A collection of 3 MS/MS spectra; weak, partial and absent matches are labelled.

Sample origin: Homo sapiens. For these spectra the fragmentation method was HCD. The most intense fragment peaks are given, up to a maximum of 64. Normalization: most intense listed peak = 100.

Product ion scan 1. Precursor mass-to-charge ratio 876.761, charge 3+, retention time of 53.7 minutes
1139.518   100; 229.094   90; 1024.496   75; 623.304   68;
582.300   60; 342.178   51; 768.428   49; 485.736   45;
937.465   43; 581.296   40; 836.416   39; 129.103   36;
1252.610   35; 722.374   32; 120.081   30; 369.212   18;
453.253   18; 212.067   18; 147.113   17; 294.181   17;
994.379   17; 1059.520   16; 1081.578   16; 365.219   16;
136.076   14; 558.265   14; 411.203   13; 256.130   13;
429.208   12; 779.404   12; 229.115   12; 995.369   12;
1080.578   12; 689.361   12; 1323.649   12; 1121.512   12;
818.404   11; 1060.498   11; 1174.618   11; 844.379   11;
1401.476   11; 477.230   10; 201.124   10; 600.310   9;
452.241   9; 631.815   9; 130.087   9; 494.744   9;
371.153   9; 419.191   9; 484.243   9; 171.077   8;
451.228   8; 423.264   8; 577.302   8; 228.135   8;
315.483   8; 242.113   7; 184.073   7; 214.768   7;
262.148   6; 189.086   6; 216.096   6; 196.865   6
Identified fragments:
y1	147.113
y2	294.181
y3	365.219
y5	623.304
y6	722.374
y7	836.416
y8	937.465
y9	1024.496
y10	1139.518
y11	1252.610
y12	1323.649
y1-H2O	129.103
y1-NH3	130.087
y4-NH3	477.230
y7-H2O	818.404
y10-H2O	1121.512
b7-H2O++	429.208
int(TS-H2O)	171.077
int(TS)	189.086
int(LS)	201.124
int(TN)	216.096
int(NL)	228.135
int(NN)	229.094
int(NNL)	342.178
F immonium	120.081
Possible identities:
#1 [Acetyl]-EKNNLSFIETSALDSTNVEEAFK - 90%
#2 EK[Acetyl]NNLSFIETSALDSTNVEEAFK - 5%
The doubt is over which residue is modified.
PTMs: acetylation on the N-terminus | Explained intensity: 56% | Protein's organism: Homo sapiens | Order not fixed by the main ion series: E1-S11

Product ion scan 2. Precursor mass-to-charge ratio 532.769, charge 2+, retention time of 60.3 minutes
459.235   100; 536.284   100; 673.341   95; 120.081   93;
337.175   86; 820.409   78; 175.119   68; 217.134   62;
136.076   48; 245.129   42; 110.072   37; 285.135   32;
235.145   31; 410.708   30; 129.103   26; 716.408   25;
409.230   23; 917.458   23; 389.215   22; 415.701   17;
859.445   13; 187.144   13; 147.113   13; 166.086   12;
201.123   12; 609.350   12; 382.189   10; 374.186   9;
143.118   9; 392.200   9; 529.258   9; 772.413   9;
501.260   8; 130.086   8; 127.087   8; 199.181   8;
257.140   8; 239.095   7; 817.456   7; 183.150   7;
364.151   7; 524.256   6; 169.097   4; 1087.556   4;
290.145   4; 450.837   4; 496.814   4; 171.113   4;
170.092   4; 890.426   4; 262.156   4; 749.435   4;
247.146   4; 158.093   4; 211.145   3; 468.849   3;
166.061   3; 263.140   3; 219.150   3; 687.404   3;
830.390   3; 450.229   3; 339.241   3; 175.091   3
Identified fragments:
y1	175.119
y2	290.145
y3	389.215
y4	536.284
y5	673.341
y5++	337.175
y6	820.409
y6++	410.708
y7	917.458
y7++	459.235
b2	245.129
b3	392.200
b4	529.258
b7	890.426
y1-NH3	158.093
y7-H2O++	450.229
b3-H2O	374.186
a2	217.134
a4	501.260
precursor-NH3++	524.256
int(FV-CO)	219.150
int(FV)	247.146
int(FH-CO)	257.140
int(FH)	285.135
int(PFH)	382.189
H immonium	110.072
F immonium	120.081
Possible identities:
#1 FPFHFVDR - 99%
PTMs: none | Explained intensity: 72% | Protein's organism: Homo sapiens | Order not fixed by the main ion series: none

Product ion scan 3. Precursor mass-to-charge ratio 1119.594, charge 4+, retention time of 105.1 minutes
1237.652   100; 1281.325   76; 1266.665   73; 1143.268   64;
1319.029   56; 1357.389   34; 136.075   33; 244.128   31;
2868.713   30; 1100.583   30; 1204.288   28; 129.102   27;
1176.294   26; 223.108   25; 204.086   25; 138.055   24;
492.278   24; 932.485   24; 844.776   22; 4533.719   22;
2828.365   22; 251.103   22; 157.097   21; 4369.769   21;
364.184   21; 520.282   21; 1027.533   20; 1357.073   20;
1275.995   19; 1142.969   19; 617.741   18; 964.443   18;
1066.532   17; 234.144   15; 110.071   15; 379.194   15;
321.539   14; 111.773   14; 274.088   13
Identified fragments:
y2	234.144
y22++	1266.665
y22+++	844.776
y33+++	1237.652
y34+++	1281.325
y35+++	1319.029
b2	157.097
b3	244.128
b5	520.282
a2	129.102
a5	492.278
int(SY-CO)	223.108
int(SY)	251.103
int(SYL)	364.184
H immonium	110.071
Y immonium	136.075
Possible identities:
#1 GVSYLLMGQVEENRGPVLPPESFVVLHRPNQDQILTNLSK as its M+1 isotope - 50%
#2 GVSYLLMGQVEEN[Deamidated]RGPVLPPESFVVLHRPNQDQILTNLSK - 5%
A deamidated peptide is hard to tell from a heavier isotope of the unmodified one.